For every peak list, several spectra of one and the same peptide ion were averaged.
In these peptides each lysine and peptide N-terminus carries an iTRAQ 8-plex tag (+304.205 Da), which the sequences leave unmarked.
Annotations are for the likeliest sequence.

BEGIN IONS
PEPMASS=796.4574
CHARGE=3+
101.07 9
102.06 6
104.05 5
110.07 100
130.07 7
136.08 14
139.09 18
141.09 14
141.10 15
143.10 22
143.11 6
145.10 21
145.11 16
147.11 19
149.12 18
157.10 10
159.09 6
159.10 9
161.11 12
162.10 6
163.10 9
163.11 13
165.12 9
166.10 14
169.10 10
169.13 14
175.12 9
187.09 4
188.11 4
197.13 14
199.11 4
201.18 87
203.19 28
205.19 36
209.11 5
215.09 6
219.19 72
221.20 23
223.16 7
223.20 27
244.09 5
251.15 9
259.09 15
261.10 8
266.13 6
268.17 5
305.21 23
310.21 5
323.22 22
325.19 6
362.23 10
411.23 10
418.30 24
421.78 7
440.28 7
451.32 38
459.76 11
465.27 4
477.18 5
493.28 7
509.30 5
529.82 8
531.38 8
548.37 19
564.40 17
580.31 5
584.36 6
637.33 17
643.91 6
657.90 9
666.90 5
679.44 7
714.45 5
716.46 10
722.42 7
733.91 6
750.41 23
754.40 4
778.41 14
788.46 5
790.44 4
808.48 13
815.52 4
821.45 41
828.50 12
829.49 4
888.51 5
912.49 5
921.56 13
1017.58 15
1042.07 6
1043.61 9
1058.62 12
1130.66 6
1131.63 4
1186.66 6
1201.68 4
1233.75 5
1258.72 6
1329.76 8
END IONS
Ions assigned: 451.32 y1+ +K; 564.40 y2+ +L; 679.44 y3+ +D; 808.48 y4+ +E; 921.56 y5+ +L; 1058.62 y6+ +H; 529.82 y6++; 1186.66 y8+ +GA; 362.23 b1+ +G; 493.28 b2+ +M; 580.31 b3+ +S; 637.33 b4+ +G; 750.41 b5+ +I; 821.45 b6+ +A; 1017.58 b8+ +PV; 1130.66 b9+ +L; 1201.68 b10+ +A; 1258.72 b11+ +G; 1329.76 b12+ +A; 733.91 b13++ +H; 790.44 b14++ +L; 912.49 b16++ +ED; 465.27 a2+; 722.42 a5+; 266.13 int(GAH); 268.17 int(APV); 310.21 int(PVL); 102.06 immonium E; 104.05 immonium M; 110.07 immonium H; 305.21 tag ion
Proposed peptides:
1. GMSGIAPVLAGAHLEDLK	confident
Share of listed intensity explained: 33%
Bonds covered: 16 of 17
Protein: NADH-quinone oxidoreductase subunit G (nuoG, P33602)
Taxon: Escherichia coli

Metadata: Source organism: Escherichia coli. Precursors were fragmented using HCD.